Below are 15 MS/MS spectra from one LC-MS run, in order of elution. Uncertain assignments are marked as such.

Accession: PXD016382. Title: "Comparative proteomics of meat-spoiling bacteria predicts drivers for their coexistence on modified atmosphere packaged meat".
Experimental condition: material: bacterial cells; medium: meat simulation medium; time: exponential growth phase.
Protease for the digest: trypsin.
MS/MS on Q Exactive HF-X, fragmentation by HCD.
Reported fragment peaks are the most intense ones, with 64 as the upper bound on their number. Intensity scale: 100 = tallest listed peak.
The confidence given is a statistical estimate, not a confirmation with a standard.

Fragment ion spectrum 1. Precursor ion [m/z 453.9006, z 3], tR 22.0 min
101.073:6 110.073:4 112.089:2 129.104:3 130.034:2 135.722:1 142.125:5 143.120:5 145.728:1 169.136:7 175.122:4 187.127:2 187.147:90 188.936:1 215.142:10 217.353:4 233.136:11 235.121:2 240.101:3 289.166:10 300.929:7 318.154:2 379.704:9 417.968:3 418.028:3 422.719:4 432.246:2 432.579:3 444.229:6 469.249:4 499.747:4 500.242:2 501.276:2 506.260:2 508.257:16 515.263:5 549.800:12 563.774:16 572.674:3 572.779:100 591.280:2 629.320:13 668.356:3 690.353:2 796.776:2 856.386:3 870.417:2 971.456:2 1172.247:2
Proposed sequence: TIEQESRPENR as its M+1 isotope
Assignment confidence: very high
Stretches of unproven order: S6-R7, P8-E9
Fragment matches: [(175.122, "y1+"), (289.166, "y2+"), (515.263, "y4+"), (379.704, "y6++"), (444.229, "y7++"), (508.257, "y8++"), (572.779, "y9++"), (629.320, "y10++"), (215.142, "b2+"), (422.719, "b7++"), (870.417, "y7-NH3+"), (499.747, "y8-NH3++"), (563.774, "y9-H2O++"), (187.147, "a2+"), (500.242, "internal IEQE"), (101.073, "imm Q"), (112.089, "imm R-NH3")]

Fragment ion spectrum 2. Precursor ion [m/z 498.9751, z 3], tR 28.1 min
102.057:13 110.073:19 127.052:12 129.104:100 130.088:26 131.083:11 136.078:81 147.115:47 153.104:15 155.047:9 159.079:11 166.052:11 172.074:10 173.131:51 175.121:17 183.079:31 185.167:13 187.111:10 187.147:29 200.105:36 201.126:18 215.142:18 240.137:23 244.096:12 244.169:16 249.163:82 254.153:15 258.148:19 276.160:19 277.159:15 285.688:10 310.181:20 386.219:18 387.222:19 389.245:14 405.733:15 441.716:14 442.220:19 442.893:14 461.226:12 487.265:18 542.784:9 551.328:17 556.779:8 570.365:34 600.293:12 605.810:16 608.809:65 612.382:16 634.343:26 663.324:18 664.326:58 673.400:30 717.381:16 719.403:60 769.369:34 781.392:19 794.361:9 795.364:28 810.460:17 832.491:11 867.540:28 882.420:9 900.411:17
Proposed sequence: GTIVEKPVTPTKPK
Assignment confidence: high
Stretches of unproven order: G1-T2, V4-K6, P7-T9, P10-K12
Fragment matches: [(147.115, "y1+"), (244.169, "y2+"), (570.365, "y5+"), (285.688, "y5++"), (867.540, "y8+"), (612.382, "y11++"), (159.079, "b2+"), (129.104, "y1-H2O+"), (130.088, "y1-NH3+"), (254.153, "b3-H2O+"), (131.083, "a2+"), (102.057, "imm E")]

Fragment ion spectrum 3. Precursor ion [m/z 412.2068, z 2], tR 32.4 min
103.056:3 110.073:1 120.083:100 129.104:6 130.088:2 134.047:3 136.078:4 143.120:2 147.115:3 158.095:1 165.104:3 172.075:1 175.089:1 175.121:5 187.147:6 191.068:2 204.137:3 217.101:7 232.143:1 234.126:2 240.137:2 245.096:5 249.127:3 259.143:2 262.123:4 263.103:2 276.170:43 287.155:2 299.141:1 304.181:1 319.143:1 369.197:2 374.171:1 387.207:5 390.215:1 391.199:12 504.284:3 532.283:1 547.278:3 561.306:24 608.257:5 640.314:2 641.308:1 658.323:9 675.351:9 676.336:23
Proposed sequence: FN[Deamidated]GIDTR
Assignment confidence: high
Not ruled out: FNGIDTR as its M+1 isotope [very low]
A deamidated peptide is hard to tell from a heavier isotope of the unmodified one.
Stretches of unproven order: none
Fragment matches, taking the likeliest candidate: [(175.121, "y1+"), (276.170, "y2+"), (391.199, "y3+"), (504.284, "y4+"), (561.306, "y5+"), (676.336, "y6+"), (263.103, "b2+"), (158.095, "y1-NH3+"), (259.143, "y2-NH3+"), (374.171, "y3-NH3+"), (658.323, "y6-H2O+"), (245.096, "b2-H2O+"), (120.083, "imm F")]

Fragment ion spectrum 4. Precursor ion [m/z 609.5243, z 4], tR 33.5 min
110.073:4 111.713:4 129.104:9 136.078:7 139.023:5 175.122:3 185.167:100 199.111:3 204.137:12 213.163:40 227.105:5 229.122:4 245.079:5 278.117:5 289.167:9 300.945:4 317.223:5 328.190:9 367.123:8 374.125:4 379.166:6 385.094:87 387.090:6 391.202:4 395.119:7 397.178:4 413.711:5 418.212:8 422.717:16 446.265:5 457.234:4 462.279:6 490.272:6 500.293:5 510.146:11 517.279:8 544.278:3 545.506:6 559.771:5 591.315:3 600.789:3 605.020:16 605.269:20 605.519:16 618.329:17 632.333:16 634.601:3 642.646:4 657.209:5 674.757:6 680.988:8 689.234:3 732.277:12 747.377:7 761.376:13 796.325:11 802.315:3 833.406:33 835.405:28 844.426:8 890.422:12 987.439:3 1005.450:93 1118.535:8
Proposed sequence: C[Pyro-carbamidomethyl]GGHDFYQREDDKPETVENR
Assignment confidence: moderate
Fragment matches: [(175.122, "y1+"), (289.167, "y2+"), (418.212, "y3+"), (517.279, "y4+"), (618.329, "y5+"), (747.377, "y6+"), (844.426, "y7+"), (422.717, "y7++"), (544.278, "y9++"), (642.646, "y15+++"), (680.988, "y16+++"), (395.119, "b4+"), (510.146, "b5+"), (674.757, "b11++"), (732.277, "b12++"), (796.325, "b13++"), (413.711, "y7-H2O++"), (367.123, "a4+"), (605.020, "p-H2O++++"), (605.269, "p-NH3++++"), (110.073, "imm H"), (136.078, "imm Y"), (605.519, "p-NH3++++ iso1")]

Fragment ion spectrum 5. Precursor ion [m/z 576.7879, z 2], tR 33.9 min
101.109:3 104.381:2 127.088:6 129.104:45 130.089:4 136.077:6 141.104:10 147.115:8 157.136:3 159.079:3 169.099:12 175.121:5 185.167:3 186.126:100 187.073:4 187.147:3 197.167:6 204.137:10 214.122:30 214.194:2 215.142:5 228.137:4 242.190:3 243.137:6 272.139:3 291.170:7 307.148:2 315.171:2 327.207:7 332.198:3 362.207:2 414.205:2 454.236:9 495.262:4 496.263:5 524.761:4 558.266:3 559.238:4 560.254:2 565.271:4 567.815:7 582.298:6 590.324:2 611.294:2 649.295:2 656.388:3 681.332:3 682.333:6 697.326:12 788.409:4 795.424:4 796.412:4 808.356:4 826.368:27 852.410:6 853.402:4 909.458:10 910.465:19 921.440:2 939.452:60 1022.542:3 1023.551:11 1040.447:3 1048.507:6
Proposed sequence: NVLEDQYGSK
Assignment confidence: very high
Stretches of unproven order: N1-V2, G8-S9
Fragment matches: [(147.115, "y1+"), (291.170, "y3+"), (454.236, "y4+"), (582.298, "y5+"), (697.326, "y6+"), (826.368, "y7+"), (939.452, "y8+"), (214.122, "b2+"), (327.207, "b3+"), (129.104, "y1-H2O+"), (130.089, "y1-NH3+"), (565.271, "y5-NH3+"), (808.356, "y7-H2O+"), (921.440, "y8-H2O+"), (681.332, "b6-H2O+"), (186.126, "a2+"), (215.142, "internal LE-CO"), (243.137, "internal LE"), (101.109, "imm K"), (136.077, "imm Y")]

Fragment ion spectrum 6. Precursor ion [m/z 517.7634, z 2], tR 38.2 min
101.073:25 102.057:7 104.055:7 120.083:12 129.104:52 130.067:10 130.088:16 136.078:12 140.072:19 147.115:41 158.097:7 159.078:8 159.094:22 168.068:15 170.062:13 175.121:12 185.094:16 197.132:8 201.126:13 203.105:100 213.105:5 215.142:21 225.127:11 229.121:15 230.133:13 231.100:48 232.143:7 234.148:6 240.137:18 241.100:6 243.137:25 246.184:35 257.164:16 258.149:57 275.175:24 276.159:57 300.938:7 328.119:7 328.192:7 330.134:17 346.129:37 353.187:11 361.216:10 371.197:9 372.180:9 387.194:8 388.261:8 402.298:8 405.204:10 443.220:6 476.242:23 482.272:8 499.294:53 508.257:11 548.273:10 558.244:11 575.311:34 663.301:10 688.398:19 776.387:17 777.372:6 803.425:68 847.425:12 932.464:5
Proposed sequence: WALDGQESK as its M+1 isotope
Assignment confidence: high
Stretches of unproven order: G5-E7
Fragment matches: [(147.115, "y1+"), (234.148, "y2+"), (548.273, "y5+"), (663.301, "y6+"), (776.387, "y7+"), (847.425, "y8+"), (129.104, "y1-H2O+"), (130.088, "y1-NH3+"), (230.133, "a2+"), (101.073, "imm Q"), (102.057, "imm E"), (159.094, "imm W")]

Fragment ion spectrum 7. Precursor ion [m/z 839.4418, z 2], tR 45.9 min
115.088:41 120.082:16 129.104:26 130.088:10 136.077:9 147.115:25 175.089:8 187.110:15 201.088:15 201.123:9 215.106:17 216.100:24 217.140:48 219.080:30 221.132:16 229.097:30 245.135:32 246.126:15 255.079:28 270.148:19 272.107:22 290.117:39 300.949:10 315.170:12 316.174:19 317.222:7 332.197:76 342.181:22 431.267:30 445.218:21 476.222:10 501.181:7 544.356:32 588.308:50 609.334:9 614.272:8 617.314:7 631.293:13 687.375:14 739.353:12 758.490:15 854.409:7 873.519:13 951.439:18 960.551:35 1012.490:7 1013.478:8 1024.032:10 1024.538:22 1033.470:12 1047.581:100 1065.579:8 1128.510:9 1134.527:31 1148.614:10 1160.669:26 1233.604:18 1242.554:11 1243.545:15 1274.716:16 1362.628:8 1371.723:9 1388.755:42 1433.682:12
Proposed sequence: AW[Dioxidation]NNLSSDTILVGQK
Assignment confidence: high
Stretches of unproven order: A1-W2, T9-I10, G13-Q14
Fragment matches: [(147.115, "y1+"), (332.197, "y3+"), (431.267, "y4+"), (544.356, "y5+"), (758.490, "y7+"), (873.519, "y8+"), (960.551, "y9+"), (1047.581, "y10+"), (1160.669, "y11+"), (1274.716, "y12+"), (1388.755, "y13+"), (290.117, "b2+"), (631.293, "b5+"), (1134.527, "b10+"), (129.104, "y1-H2O+"), (130.088, "y1-NH3+"), (315.170, "y3-NH3+"), (1371.723, "y13-NH3+"), (272.107, "b2-H2O+"), (501.181, "b4-NH3+"), (614.272, "b5-NH3+"), (229.097, "internal NN"), (342.181, "internal NNL")]

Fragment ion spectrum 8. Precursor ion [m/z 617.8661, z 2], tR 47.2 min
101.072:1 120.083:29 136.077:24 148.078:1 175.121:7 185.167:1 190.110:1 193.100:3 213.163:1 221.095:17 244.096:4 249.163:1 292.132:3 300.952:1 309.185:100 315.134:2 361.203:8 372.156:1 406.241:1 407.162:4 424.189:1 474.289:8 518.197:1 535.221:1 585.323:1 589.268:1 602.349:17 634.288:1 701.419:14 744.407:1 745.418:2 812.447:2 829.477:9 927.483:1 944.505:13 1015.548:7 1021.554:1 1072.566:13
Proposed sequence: not identified

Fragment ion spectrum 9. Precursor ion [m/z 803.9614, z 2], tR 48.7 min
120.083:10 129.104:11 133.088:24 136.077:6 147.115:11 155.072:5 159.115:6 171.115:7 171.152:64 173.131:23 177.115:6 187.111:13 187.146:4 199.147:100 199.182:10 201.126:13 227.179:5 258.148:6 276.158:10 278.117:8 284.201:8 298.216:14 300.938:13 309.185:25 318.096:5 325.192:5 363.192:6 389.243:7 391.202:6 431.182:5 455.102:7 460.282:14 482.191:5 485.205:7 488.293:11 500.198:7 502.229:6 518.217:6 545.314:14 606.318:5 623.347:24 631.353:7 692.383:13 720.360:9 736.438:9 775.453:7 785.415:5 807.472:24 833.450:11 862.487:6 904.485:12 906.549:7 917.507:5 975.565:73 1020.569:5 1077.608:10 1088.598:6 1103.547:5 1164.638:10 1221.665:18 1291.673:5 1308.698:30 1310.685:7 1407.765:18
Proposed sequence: VVVSGSGNVAIYAIEK as its M+1 isotope
Assignment confidence: very high
Stretches of unproven order: G7-N8
Fragment matches: [(147.115, "y1+"), (276.158, "y2+"), (389.243, "y3+"), (460.282, "y4+"), (623.347, "y5+"), (736.438, "y6+"), (807.472, "y7+"), (906.549, "y8+"), (1077.608, "y10+"), (1164.638, "y11+"), (1221.665, "y12+"), (1308.698, "y13+"), (1407.765, "y14+"), (199.147, "b2+"), (298.216, "b3+"), (129.104, "y1-H2O+"), (258.148, "y2-H2O+"), (606.318, "y5-NH3+"), (1291.673, "y13-NH3+"), (171.152, "a2+"), (159.115, "internal VS-CO"), (171.115, "internal VA"), (187.111, "internal VS"), (284.201, "internal VAI"), (136.077, "imm Y")]

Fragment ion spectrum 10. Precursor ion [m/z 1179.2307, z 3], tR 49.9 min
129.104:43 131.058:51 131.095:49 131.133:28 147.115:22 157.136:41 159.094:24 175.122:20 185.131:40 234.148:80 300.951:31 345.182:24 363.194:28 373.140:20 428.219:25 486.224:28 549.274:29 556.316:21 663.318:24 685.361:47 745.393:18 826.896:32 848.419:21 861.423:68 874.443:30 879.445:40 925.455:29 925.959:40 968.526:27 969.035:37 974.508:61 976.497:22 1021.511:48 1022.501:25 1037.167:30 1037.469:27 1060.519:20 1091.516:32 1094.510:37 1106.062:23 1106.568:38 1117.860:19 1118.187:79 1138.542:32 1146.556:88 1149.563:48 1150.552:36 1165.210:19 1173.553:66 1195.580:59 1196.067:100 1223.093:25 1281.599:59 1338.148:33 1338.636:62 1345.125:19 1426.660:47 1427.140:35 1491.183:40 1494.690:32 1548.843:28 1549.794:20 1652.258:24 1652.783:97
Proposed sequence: ALAGDKEYQDYYYLRPAQEN[Deamidated]GDLPTNWESK
Assignment confidence: moderate
Not ruled out: ALAGDKEYQDYYYLRPAQ[Deamidated]ENGDLPTNWESK [very low]
Localization is not certain.
Fragment matches, taking the likeliest candidate: [(147.115, "y1+"), (234.148, "y2+"), (363.194, "y3+"), (549.274, "y4+"), (663.318, "y5+"), (861.423, "y7+"), (974.508, "y8+"), (1146.556, "y10+"), (1223.093, "y20++"), (1117.860, "y28+++"), (185.131, "b2+"), (428.219, "b5+"), (556.316, "b6+"), (685.361, "b7+"), (848.419, "b8+"), (1091.516, "b10+"), (925.455, "b15++"), (1281.599, "b22++"), (1338.148, "b23++"), (129.104, "y1-H2O+"), (345.182, "y3-H2O+"), (157.136, "a2+"), (1173.553, "p-NH3+++"), (373.140, "internal QEN[Deamidated]"), (159.094, "imm W"), (925.959, "b15++ iso1")]

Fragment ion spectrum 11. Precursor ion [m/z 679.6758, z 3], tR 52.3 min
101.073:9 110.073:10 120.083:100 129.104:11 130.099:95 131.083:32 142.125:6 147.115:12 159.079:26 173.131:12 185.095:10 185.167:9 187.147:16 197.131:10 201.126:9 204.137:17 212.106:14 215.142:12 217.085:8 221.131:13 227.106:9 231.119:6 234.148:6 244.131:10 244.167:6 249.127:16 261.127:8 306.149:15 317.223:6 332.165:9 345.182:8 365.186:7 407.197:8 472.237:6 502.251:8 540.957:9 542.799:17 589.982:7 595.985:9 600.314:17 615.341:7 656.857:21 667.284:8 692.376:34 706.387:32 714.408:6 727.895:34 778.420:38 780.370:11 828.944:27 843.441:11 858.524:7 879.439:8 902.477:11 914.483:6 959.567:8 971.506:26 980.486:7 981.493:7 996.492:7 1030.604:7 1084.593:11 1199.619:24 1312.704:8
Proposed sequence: LTEFDLQM[Oxidation]DNVVLHMSK as its M+1 isotope
Assignment confidence: high
Stretches of unproven order: L1-T2, E3-V11
Fragment matches: [(147.115, "y1+"), (234.148, "y2+"), (365.186, "y3+"), (502.251, "y4+"), (615.341, "y5+"), (714.408, "y6+"), (215.142, "b2+"), (129.104, "y1-H2O+"), (197.131, "b2-H2O+"), (187.147, "a2+"), (101.073, "imm Q"), (110.073, "imm H"), (120.083, "imm F")]

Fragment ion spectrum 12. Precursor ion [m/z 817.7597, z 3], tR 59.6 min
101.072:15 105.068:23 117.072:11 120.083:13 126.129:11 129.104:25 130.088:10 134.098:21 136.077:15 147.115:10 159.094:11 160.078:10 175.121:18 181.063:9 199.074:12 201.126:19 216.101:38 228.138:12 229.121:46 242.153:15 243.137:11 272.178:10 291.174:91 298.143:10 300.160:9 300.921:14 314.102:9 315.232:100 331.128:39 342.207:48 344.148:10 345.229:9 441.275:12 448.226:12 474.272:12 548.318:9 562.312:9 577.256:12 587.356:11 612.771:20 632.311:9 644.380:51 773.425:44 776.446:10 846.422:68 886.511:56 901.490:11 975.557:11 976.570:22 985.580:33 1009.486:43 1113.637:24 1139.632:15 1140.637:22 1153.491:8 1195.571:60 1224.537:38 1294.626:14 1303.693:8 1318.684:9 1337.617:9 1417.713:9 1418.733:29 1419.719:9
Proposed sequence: KINM[Oxidation]EYNDEAIQVLEGLEAVR as its M+1 isotope
Assignment confidence: very high
Stretches of unproven order: K1-E5, Y6-E9, A19-V20
Fragment matches: [(175.121, "y1+"), (345.229, "y3+"), (474.272, "y4+"), (587.356, "y5+"), (644.380, "y6+"), (773.425, "y7+"), (886.511, "y8+"), (985.580, "y9+"), (1113.637, "y10+"), (632.311, "b5+"), (1153.491, "b9+"), (577.256, "b9++"), (1224.537, "b10+"), (612.771, "b10++"), (1337.617, "b11+"), (548.318, "y10-H2O++"), (300.160, "internal LEG"), (342.207, "internal VLE"), (101.072, "imm Q"), (136.077, "imm Y")]

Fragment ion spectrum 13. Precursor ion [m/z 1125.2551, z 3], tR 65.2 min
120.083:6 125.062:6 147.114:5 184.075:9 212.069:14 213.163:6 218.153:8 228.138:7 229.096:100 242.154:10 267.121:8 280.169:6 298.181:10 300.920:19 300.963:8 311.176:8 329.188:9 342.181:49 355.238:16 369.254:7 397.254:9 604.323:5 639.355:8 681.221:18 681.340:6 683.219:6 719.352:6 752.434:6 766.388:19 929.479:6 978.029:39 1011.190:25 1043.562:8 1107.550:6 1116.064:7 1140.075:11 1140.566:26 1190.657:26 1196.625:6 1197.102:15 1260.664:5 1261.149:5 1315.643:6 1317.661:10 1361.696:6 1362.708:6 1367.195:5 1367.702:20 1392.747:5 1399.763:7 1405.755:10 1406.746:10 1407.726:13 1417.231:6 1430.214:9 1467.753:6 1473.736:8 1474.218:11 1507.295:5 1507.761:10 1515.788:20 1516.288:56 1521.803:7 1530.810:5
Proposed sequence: NNIPTVVNQIGGSLTVYFSERPIFN[Deamidated]YDDAK as its M+1 isotope
Assignment confidence: moderate
Not ruled out: NNIPTVVNQIGGSLTVYFSERPIFNYDDAK as its M+2 isotope [very low]
A deamidated peptide is hard to tell from a heavier isotope of the unmodified one.
Fragment matches, taking the likeliest candidate: [(147.114, "y1+"), (218.153, "y2+"), (1140.566, "y20++"), (1197.102, "y21++"), (1367.702, "y24++"), (1417.231, "y25++"), (1467.753, "y26++"), (1516.288, "y27++"), (1011.190, "y27+++"), (229.096, "b2+"), (342.181, "b3+"), (639.355, "b6+"), (719.352, "y12-H2O++"), (1507.761, "y27-NH3++"), (212.069, "b2-NH3+"), (228.138, "internal IGG"), (280.169, "internal PTV-H2O"), (298.181, "internal PTV"), (120.083, "imm F")]

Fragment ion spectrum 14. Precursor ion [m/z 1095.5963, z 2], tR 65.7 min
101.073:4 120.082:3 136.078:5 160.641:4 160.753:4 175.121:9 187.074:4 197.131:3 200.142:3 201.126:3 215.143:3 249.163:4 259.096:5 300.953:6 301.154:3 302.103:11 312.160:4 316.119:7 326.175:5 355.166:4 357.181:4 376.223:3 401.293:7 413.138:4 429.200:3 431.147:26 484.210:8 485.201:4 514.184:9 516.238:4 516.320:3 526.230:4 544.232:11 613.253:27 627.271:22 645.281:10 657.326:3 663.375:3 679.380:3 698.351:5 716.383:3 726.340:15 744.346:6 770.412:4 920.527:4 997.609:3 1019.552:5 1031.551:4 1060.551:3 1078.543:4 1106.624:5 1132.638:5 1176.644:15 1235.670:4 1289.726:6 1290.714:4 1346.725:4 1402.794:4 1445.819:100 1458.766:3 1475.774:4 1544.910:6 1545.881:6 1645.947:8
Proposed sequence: DGEEITVPIESVQLYDLIR as its M+1 isotope
Assignment confidence: high
Stretches of unproven order: D1-E3, P8-I9, S11-V12, Q13-L14
Fragment matches: [(175.121, "y1+"), (401.293, "y3+"), (516.320, "y4+"), (679.380, "y5+"), (920.527, "y7+"), (1106.624, "y9+"), (1235.670, "y10+"), (1445.819, "y12+"), (1645.947, "y14+"), (302.103, "b3+"), (431.147, "b4+"), (544.232, "b5+"), (645.281, "b6+"), (744.346, "b7+"), (413.138, "b4-H2O+"), (627.271, "b6-H2O+"), (726.340, "b7-H2O+"), (516.238, "a5+"), (187.074, "internal GE"), (197.131, "internal VP"), (201.126, "internal TV"), (215.143, "internal IT"), (259.096, "internal EE"), (316.119, "internal GEE"), (429.200, "internal GEEI"), (101.073, "imm Q"), (136.078, "imm Y")]

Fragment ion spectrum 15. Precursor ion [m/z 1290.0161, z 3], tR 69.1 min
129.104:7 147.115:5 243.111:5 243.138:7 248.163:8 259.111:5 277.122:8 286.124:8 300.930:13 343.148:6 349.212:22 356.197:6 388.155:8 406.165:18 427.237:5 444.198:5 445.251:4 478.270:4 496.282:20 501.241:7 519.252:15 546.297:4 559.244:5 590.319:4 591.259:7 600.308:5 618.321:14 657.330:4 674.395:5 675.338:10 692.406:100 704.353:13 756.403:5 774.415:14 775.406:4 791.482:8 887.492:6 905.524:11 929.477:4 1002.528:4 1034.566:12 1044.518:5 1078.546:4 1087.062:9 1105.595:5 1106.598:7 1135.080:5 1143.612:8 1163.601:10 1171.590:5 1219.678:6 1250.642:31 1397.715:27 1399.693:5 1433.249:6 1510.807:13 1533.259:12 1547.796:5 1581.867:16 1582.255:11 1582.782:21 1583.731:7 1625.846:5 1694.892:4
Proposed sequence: EFELVGVLDPFAKEENINQLALFSEENVPVFTTK as its M+1 isotope
Assignment confidence: high
Stretches of unproven order: E1-F2, P10-Q19, P29-V30
Fragment matches: [(147.115, "y1+"), (248.163, "y2+"), (349.212, "y3+"), (496.282, "y4+"), (692.406, "y6+"), (791.482, "y7+"), (905.524, "y8+"), (1034.566, "y9+"), (1163.601, "y10+"), (1250.642, "y11+"), (1397.715, "y12+"), (1510.807, "y13+"), (1433.249, "y25++"), (277.122, "b2+"), (406.165, "b3+"), (519.252, "b4+"), (618.321, "b5+"), (675.338, "b6+"), (774.415, "b7+"), (887.492, "b8+"), (1002.528, "b9+"), (1087.062, "b19++"), (1143.612, "b20++"), (129.104, "y1-H2O+"), (478.270, "y4-H2O+"), (674.395, "y6-H2O+"), (259.111, "b2-H2O+"), (388.155, "b3-H2O+"), (501.241, "b4-H2O+"), (600.308, "b5-H2O+"), (657.330, "b6-H2O+"), (756.403, "b7-H2O+"), (1078.546, "b19-NH3++"), (1135.080, "b20-NH3++"), (243.111, "internal NQ"), (243.138, "internal EL"), (356.197, "internal INQ"), (427.237, "internal NQLA"), (445.251, "internal PVFT"), (546.297, "internal PVFTT")]